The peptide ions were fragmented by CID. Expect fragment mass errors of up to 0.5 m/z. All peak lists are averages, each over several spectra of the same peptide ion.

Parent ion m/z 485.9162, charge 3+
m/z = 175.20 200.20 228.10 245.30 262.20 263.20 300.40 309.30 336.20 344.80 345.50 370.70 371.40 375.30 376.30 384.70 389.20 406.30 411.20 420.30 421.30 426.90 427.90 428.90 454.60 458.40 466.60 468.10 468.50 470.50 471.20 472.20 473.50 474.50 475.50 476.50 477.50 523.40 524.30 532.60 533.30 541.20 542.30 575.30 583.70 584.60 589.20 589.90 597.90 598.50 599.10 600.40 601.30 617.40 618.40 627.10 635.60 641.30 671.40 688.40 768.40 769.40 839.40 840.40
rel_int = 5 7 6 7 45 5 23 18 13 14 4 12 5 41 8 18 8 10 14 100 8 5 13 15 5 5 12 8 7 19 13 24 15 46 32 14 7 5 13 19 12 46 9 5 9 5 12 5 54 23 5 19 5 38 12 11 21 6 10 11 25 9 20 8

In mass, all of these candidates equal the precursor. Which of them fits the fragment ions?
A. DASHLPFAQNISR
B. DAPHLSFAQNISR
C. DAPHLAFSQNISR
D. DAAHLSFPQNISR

Pick A, DASHLPFAQNISR. Number of matched b and y ions: 20 for A, 17 for B, 14 for C and 14 for D.

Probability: 99%
Fragment matches: y1 at 175.20; y2 at 262.20; y5++ at 309.30; y6++ at 344.80; y3 at 375.30; y3 M+1 at 376.30; b7++ at 384.70; b4 at 411.20; b8++ at 420.30; y9++ at 523.40; b5 at 524.30; b10++ at 541.20; b11++ at 597.90; y5 at 617.40; y5 M+1 at 618.40; y11++ at 635.60; b12++ at 641.30; y6 at 688.40; b7 at 768.40; b7 M+1 at 769.40; b8 at 839.40; b8 M+1 at 840.40